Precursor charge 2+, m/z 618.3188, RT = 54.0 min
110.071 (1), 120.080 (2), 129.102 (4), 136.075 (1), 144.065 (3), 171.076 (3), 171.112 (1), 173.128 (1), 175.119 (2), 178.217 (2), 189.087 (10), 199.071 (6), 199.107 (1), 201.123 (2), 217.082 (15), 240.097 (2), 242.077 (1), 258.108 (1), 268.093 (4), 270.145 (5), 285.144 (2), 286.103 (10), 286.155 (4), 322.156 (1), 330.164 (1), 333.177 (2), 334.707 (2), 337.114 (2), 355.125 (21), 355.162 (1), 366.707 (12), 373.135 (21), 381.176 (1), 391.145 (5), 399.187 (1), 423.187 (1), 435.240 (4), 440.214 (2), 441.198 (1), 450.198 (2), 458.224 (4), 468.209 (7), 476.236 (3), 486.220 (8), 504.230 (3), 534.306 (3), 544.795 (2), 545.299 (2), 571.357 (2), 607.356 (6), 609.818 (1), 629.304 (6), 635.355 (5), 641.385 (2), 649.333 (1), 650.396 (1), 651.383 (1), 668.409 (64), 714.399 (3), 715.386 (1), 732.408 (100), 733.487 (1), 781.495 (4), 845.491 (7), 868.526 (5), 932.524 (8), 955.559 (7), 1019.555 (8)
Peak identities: y6 at 732.408 | y6-CH4SO at 668.409 | b4-H2O at 373.135 | b2 at 217.082 | y6^2 at 366.707 | a2 at 189.087 | b3-H2O at 286.103 | y9 at 1019.555 | b5-H2O at 486.220 | y8 at 932.524 | y7 at 845.491 | y9-CH4SO at 955.559 | b2-H2O at 199.071 | y8-CH4SO at 868.526 | y5 at 635.355 | b4 at 391.145 | y3 at 435.240 | y7-CH4SO at 781.495 | y4 at 534.306 | b5 at 504.230 | a5 at 476.236 | y6-H2O at 714.399 | internal-SL at 201.123 | y6-CH4SO^2 at 334.707 | y5-CH4SO at 571.357 | y1 at 175.119 | internal-SL-CO at 173.128 | y6-NH3 at 715.386 | internal-PT-CO at 171.112 | y2 at 322.156 | internal-PT at 199.107
Plausible peptides:
1. DTSSLPTVIM[+15.9949]R (prob. 0.99)
Elemental formula: C51H90N14O19S
Mass error: +0.2 ppm
Bonds covered: 9 of 10

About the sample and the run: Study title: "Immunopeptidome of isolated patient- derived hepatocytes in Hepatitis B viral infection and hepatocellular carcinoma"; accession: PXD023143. The sample was obtained from Homo sapiens. Experimental condition: extract: HLA-I bound peptides (immunoprecipitation). Was there a digestion step? No, the peptides were measured without protease treatment. Instrument: Orbitrap Fusion Lumos; fragmentation: HCD.